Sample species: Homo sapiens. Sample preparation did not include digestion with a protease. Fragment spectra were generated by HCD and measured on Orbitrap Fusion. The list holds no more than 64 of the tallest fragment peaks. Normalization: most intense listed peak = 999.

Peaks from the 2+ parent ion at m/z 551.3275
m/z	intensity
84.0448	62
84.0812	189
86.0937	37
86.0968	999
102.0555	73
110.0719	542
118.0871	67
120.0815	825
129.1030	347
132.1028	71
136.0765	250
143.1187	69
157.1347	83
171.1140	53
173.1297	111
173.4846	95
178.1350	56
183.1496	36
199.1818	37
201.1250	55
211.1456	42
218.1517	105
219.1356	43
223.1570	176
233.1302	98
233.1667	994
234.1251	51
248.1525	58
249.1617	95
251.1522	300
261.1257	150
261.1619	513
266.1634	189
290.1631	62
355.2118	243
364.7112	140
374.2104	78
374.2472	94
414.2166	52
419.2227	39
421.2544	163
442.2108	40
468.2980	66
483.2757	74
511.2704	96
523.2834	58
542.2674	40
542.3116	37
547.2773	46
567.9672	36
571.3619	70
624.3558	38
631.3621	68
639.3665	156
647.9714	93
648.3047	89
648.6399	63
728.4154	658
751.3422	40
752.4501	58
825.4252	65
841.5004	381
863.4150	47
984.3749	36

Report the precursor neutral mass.
First m/z − 1.00728, then × 2: 1100.640 Da.

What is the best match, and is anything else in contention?
FILPYIHKA (prob. 99%)

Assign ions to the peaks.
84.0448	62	?
84.0812	189	imm K-NH3
86.0937	37	?
86.0968	999	imm L/I
102.0555	73	?
110.0719	542	imm H
118.0871	67	?
120.0815	825	imm F
129.1030	347	?
132.1028	71	?
136.0765	250	imm Y
143.1187	69	?
157.1347	83	?
171.1140	53	?
173.1297	111	?
173.4846	95	?
178.1350	56	?
183.1496	36	internal LP-CO
199.1818	37	?
201.1250	55	y2-NH3
211.1456	42	internal LP
218.1517	105	y2
219.1356	43	?
223.1570	176	internal IH-CO
233.1302	98	internal PY-CO
233.1667	994	a2
234.1251	51	?
248.1525	58	?
249.1617	95	?
251.1522	300	internal IH
261.1257	150	internal PY
261.1619	513	b2
266.1634	189	internal HK
290.1631	62	?
355.2118	243	y3
364.7112	140	y6^2+
374.2104	78	internal LPY
374.2472	94	b3
414.2166	52	internal YIH
419.2227	39	?
421.2544	163	y7^2+
442.2108	40	?
468.2980	66	y4
483.2757	74	?
511.2704	96	internal PYIH
523.2834	58	?
542.2674	40	?
542.3116	37	internal YIHK
547.2773	46	?
567.9672	36	?
571.3619	70	?
624.3558	38	?
631.3621	68	y5
639.3665	156	internal PYIHK
647.9714	93	?
648.3047	89	?
648.6399	63	?
728.4154	658	y6
751.3422	40	?
752.4501	58	?
825.4252	65	?
841.5004	381	y7
863.4150	47	?
984.3749	36	?

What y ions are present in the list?
y2, y3, y4, y5, y6 and y7.